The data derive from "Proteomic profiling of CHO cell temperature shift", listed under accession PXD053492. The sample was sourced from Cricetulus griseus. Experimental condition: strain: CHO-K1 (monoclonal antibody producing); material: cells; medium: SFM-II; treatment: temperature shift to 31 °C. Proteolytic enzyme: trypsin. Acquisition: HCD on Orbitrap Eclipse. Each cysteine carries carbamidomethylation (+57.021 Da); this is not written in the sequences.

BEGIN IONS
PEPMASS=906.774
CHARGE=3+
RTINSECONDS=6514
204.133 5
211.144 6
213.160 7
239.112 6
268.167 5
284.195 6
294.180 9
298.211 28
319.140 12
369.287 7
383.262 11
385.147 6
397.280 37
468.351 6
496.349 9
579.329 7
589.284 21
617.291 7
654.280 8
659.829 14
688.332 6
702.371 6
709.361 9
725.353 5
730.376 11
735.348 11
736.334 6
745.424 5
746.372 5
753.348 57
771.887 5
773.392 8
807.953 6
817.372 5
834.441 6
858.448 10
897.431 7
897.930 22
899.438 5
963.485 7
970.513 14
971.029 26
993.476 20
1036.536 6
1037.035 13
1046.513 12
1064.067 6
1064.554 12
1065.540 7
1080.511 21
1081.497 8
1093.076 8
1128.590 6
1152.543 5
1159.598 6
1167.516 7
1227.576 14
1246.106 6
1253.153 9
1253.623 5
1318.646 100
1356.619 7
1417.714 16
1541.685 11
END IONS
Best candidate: THTQDAVPLTLGQEFSGYVQQVHY, 0.99
Modifications: none
Monoisotopic mass: 2717.3085 Da
Intensity explained: 31%
Bond coverage: 12 of 23
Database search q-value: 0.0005
Stretches of unproven order: T1-H2, T3-A6, P8-L9, G12-Q13, G17-Y18, V19-V22, H23-Y24
Annotated peaks: 239.11: b2, 268.17: internal AVP, 319.14: y2, 654.28: b6, 725.35: a7, 735.35: b7-H2O, 736.33: b7-NH3, 746.37: b14(2+), 753.35: b7, 773.39: y6, 963.49: b9, 993.48: y8, 1036.54: a10, 1046.51: b10-H2O, 1064.55: b10, 1080.51: y9, 1159.60: b11-H2O, 1227.58: y10, 1356.62: y11, 1541.69: y13